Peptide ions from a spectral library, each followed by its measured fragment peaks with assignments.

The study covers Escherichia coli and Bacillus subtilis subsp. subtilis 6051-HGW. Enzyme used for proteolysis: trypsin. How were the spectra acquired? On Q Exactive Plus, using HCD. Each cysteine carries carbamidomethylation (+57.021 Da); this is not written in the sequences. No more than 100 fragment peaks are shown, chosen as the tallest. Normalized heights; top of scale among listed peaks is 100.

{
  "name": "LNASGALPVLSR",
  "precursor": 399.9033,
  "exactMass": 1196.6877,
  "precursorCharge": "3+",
  "mz_array": [84.045, 84.081, 86.092, 86.097, 88.040, 90.237, 92.777, 96.776, 102.055, 110.072, 111.044, 116.768, 117.358, 129.102, 136.076, 147.113, 158.092, 169.133, 175.118, 183.113, 186.087, 197.129, 198.088, 201.123, 202.117, 216.098, 219.678, 228.134, 245.126, 251.102, 251.149, 254.149, 259.140, 260.199, 262.151, 286.182, 287.135, 302.196, 311.171, 325.186, 329.182, 341.216, 344.193, 350.220, 356.158, 357.221, 366.139, 375.234, 380.189, 384.151, 395.195, 423.203, 426.200, 440.264, 451.228, 452.210, 455.302, 469.238, 474.303, 479.223, 486.257, 496.259, 497.235, 514.259, 554.331, 571.356, 599.343, 610.316, 640.337, 900.537, 956.771],
  "intensity_array": [2, 3, 4, 100, 3, 2, 1, 12, 3, 8, 4, 2, 2, 9, 8, 3, 3, 33, 14, 7, 2, 14, 2, 7, 2, 7, 2, 4, 9, 13, 3, 2, 3, 2, 8, 40, 2, 3, 2, 2, 2, 2, 2, 2, 3, 2, 3, 49, 2, 14, 2, 2, 2, 8, 3, 3, 4, 8, 40, 7, 1, 2, 15, 10, 2, 86, 2, 3, 3, 2, 2],
  "label": ["", "", "", "imm. L/I", "", "", "", "", "", "", "", "", "", "", "", "", "y1-NH3", "internal PV-CO", "y1", "internal LS-H2O", "internal NA", "internal PV", "internal ASG-H2O", "internal LS", "", "internal ASG", "", "b2", "y2-NH3", "", "", "", "", "", "y2", "y5++", "internal ASGA", "", "", "", "internal SGAL", "", "", "", "", "y3-H2O", "", "y3", "", "", "", "", "b5-NH3", "", "", "", "", "", "y4", "", "", "", "b6-NH3", "b6", "y5-NH3", "y5", "", "b7-NH3", "", "", ""]
}
How sure: 99%

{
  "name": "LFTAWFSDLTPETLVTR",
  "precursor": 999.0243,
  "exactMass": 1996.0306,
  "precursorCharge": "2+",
  "mz_array": [146.220, 147.112, 159.090, 164.757, 169.132, 171.110, 175.118, 190.682, 197.127, 200.139, 226.117, 228.132, 233.164, 243.132, 246.578, 249.121, 258.123, 261.158, 302.149, 320.158, 327.202, 334.154, 344.195, 358.208, 359.169, 362.206, 415.233, 433.244, 454.240, 472.255, 478.803, 488.319, 503.271, 506.236, 508.537, 574.302, 587.528, 589.367, 591.329, 599.309, 601.317, 619.322, 682.502, 815.457, 910.454, 916.513, 917.503, 943.484, 1029.573, 1103.448, 1132.079, 1144.621, 1213.628, 1231.647, 1310.607, 1378.712, 1564.785, 1565.823, 1635.855],
  "intensity_array": [5, 6, 20, 4, 5, 5, 4, 4, 6, 7, 19, 6, 22, 6, 5, 5, 7, 27, 8, 5, 7, 6, 21, 10, 9, 10, 28, 11, 4, 6, 5, 7, 6, 9, 5, 6, 5, 7, 6, 6, 6, 26, 5, 94, 6, 48, 11, 6, 40, 5, 7, 37, 6, 100, 5, 94, 47, 19, 7],
  "label": ["", "", "imm. W", "", "", "", "y1", "", "", "", "", "", "a2", "", "", "internal FT", "internal AW", "b2", "internal FTA-H2O", "internal FTA", "", "internal WF", "b3-H2O", "y3-NH3", "internal TAW", "b3", "b4-H2O", "b4", "", "", "", "y4", "", "internal FTAW", "", "", "", "y5", "a5", "", "b5-H2O", "b5", "", "y7", "", "y8", "", "", "y9", "", "", "y10", "y11-H2O", "y11", "", "y12", "y13", "", "y14"]
}
How sure: 99%

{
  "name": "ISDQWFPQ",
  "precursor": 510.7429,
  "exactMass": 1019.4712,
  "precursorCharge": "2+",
  "mz_array": [72.081, 84.045, 86.097, 96.776, 101.071, 115.087, 120.081, 130.050, 130.065, 136.076, 143.118, 147.076, 159.091, 173.129, 201.124, 226.117, 227.102, 244.091, 244.110, 244.129, 298.142, 306.160, 331.125, 334.154, 377.125, 391.195, 430.172, 444.208, 489.208, 517.205, 564.802, 585.264, 602.293, 630.283, 646.259, 664.269, 732.339, 777.350],
  "intensity_array": [2, 4, 20, 5, 5, 1, 14, 5, 2, 1, 1, 31, 2, 4, 4, 1, 8, 3, 1, 100, 1, 2, 7, 2, 1, 9, 2, 3, 1, 5, 1, 1, 2, 4, 1, 4, 2, 1],
  "label": ["", "imm. Q-NH3", "imm. L/I", "", "imm. Q", "", "imm. F", "y1-NH3", "", "", "", "y1", "imm. W", "a2", "b2", "y2-H2O", "y2-NH3", "internal DQ", "", "y2", "b3-H2O", "internal WF-CO", "internal SDQ", "internal WF", "", "y3", "internal DQW", "b4", "", "internal SDQW", "", "", "a5", "b5", "", "", "", "b6"]
}
How sure: 99%

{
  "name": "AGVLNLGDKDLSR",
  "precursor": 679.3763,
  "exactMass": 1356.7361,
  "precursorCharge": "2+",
  "mz_array": [96.774, 129.103, 147.111, 160.199, 175.119, 182.583, 183.114, 196.929, 228.134, 262.153, 314.800, 375.235, 438.233, 452.250, 461.241, 509.273, 545.960, 546.240, 565.810, 618.356, 647.777, 648.269, 657.277, 743.457, 790.408, 903.486, 1000.491, 1012.968, 1017.535, 1018.522, 1402.965],
  "intensity_array": [34, 15, 9, 10, 18, 8, 11, 10, 100, 9, 9, 19, 12, 15, 10, 11, 9, 36, 42, 20, 17, 15, 19, 16, 95, 20, 15, 11, 62, 12, 12],
  "label": ["", "", "", "", "y1", "", "", "", "b3", "y2", "", "y3", "b5-NH3", "y8++", "", "y9++", "", "", "y10++", "y5", "", "", "", "", "y7", "y8", "", "", "y9", "", ""]
}
How sure: 99%